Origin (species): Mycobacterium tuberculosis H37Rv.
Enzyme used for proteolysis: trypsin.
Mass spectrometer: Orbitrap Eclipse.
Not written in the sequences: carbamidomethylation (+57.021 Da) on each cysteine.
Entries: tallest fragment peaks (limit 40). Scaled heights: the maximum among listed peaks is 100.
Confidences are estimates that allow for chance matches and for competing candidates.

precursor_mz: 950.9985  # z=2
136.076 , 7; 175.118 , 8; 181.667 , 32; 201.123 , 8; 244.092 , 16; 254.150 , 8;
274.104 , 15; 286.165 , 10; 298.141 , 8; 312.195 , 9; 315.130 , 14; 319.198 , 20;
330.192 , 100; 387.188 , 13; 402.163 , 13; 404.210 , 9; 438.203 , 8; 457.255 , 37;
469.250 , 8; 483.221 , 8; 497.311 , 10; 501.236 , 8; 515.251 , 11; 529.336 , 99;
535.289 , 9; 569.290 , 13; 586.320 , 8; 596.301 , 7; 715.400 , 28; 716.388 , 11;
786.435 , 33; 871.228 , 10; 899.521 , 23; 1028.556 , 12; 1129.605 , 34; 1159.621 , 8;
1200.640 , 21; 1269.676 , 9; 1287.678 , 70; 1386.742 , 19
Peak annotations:
319.198  y3 +TAK
529.336  y5 +PI
715.400  y7 +GE
786.435  y8 +A
899.521  y9 +L
1028.556  y10 +E
1129.605  y11 +T
1200.640  y12 +A
1287.678  y13 +S
1386.742  y14 +V
201.123  b2 +LS
387.188  b4 +AD
515.251  b5 +Q
1269.676  y13-H2O
254.150  b3-H2O
596.301  b6-H2O
244.092  internal DQ
274.104  internal SAD
315.130  internal ADQ
402.163  internal SADQ
Suggested sequence: LSADQVSATELAGEPITAK - 99%
Modified residues: none
Mass error: +1.8 ppm
Share of listed intensity explained: 60%
Bond coverage: 12 of 18
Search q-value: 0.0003
From protein: Probable phosphoglucomutase PgmA (Glucose phosphomutase) (PGM) (pgmA, I6Y2G3)
Taxon: Mycobacterium tuberculosis
Measured neutral mass: 1899.982 Da
Stretches of unproven order: L1-S2, A3-D4, G13-E14, P15-I16, T17-K19